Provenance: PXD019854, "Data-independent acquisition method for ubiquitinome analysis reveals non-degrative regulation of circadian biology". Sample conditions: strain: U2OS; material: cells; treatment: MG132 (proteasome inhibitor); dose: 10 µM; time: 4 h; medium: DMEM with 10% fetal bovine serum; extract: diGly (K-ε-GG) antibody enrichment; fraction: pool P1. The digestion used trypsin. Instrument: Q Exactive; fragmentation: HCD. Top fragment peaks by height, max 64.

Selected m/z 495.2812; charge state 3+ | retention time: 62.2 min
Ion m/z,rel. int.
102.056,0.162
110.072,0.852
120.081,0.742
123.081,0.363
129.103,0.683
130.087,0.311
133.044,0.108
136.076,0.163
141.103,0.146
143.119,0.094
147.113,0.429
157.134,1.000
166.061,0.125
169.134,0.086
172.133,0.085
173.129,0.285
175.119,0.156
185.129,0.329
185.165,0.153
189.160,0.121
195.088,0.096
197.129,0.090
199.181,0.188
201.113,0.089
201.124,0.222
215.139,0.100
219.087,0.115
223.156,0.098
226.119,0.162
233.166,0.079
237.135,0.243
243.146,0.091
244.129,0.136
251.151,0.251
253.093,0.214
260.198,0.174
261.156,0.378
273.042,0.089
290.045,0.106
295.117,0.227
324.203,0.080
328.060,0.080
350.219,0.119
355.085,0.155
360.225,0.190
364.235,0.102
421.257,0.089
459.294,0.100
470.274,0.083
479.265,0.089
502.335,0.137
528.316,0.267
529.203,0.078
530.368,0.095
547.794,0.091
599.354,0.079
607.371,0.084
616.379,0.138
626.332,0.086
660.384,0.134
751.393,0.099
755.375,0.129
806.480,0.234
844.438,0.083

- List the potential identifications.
  ILHDFELNK[GG]LK
Confidence: high, 99%

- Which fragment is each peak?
  * 102.056 = E immonium
* 110.072 = H immonium
* 120.081 = F immonium
* 129.103 = y1-H2O
* 130.087 = y1-NH3
* 147.113 = y1
* 199.181 = a2
* 260.198 = y2
* 364.235 = b3
* 470.274 = int. LNK[GG]
* 479.265 = b4
* 502.335 = y3
* 529.203 = int. HDFE
* 599.354 = y4-NH3
* 616.379 = y4
* 626.332 = b5
* 755.375 = b6

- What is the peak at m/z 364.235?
  m/z 364.235 represents b3, namely the first 3 residues (ILH), charge 1+.

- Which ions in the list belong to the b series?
  b3, b4, b5 and b6.